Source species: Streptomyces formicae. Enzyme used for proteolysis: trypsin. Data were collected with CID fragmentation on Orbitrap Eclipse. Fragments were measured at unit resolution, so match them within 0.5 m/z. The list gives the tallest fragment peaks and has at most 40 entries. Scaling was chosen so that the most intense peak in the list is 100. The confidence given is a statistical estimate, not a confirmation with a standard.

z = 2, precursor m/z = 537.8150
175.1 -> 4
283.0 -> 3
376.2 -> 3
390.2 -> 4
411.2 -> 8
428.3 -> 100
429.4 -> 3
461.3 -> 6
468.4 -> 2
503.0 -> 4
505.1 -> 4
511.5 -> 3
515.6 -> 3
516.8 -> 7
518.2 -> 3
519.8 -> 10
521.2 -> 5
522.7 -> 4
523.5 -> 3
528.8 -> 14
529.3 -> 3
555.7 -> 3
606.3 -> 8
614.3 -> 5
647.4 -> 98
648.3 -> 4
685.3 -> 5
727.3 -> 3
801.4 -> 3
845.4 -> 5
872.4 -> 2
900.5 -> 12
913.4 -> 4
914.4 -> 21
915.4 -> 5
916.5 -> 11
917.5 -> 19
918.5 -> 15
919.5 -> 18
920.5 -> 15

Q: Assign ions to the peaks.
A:
y1	175.1
y4	428.3
y6	614.3
b2	461.3
b3	518.2
b4	647.4
b6	801.4
b7	900.5
y4-NH3	411.2
p-H2O(2+)	528.8
y4 iso1	429.4
b4 iso1	648.3

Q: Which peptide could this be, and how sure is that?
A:
  (+304.21)-GVGEPGVR (high, 99%)

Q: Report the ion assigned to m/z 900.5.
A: The ion b7 accounts for m/z 900.5: the first 7 residues (GVGEPGV), charge 1+.

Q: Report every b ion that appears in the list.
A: b2, b3, b4, b6 and b7.

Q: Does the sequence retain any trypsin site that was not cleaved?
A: Zero.